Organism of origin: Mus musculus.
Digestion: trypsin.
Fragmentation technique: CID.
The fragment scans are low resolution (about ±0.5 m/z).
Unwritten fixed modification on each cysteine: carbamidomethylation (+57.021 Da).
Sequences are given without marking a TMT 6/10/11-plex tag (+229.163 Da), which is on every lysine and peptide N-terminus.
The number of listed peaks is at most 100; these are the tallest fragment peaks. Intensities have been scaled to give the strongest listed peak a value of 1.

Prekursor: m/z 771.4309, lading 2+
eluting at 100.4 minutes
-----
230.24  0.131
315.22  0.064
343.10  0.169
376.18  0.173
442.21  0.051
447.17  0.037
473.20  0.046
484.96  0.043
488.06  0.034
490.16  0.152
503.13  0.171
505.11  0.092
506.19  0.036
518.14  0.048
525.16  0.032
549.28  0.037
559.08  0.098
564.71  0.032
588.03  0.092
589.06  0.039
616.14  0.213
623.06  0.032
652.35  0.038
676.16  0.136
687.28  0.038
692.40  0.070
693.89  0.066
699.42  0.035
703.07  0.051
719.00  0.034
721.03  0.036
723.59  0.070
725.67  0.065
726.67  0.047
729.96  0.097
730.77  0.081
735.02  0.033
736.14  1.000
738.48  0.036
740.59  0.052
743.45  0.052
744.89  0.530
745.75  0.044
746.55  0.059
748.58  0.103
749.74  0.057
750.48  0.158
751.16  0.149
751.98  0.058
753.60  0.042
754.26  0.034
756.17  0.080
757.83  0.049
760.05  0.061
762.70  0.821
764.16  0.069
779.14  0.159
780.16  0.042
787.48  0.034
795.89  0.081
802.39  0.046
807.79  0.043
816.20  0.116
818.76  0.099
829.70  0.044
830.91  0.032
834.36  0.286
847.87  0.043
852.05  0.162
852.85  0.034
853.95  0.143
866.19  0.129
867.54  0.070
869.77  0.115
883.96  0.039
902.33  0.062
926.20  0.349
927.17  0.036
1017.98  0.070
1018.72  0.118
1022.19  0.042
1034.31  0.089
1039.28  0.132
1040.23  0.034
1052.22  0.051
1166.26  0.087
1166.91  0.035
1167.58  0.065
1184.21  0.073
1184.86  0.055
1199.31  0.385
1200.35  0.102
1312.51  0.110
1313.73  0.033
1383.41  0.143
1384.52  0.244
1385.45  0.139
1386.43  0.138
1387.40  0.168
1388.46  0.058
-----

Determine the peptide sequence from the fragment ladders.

Precursor m/z = 771.4309, charge = 2+, neutral mass = 1540.847 Da.

From the C-terminus, the y series, with water plus one proton (19.018) as its origin:
y1 376.18: +357.16 = K(+229.16)
y2 490.16: +113.98 = N
y3 676.16: +186.00 = W
y5 926.20: +250.04 = tentatively H + L/I, or S + Y, order unknown
y6 1039.28: +113.08 = L/I
y7 1199.31: +160.03 = C(+57.02)
Intact peptide (MH+) less the final y ion: 342.54 = L/I with the terminal +229.16

b series, N-terminal residue first, counted from a proton (1.007):
b1 343.10: +342.09 = L/I with the terminal +229.16
b2 503.13: +160.03 = C(+57.02)
b3 616.14: +113.01 = L/I
b4 779.14: +163.00 = Y
b5 866.19: +87.05 = S
b6 1052.22: +186.03 = W
b7 1166.26: +114.04 = N
From the final b ion to the full peptide (MH+, water subtracted): 357.58 = K(+229.16)

Record: peptide ICIYSWNK, matched; mass 1540.848 Da, calculated. The ladders do not distinguish L from I.

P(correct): 99%
Labelled peaks: 343.10: b1, 376.18: y1, 484.96: b2-18, 490.16: y2, 503.13: b2, 588.03: a3, 616.14: b3, 676.16: y3, 779.14: b4, 780.16: b4 iso1, 866.19: b5, 926.20: y5, 927.17: y5 iso1, 1034.31: b6-18, 1039.28: y6, 1040.23: y6 iso1, 1052.22: b6, 1166.26: b7, 1199.31: y7, 1200.35: y7 iso1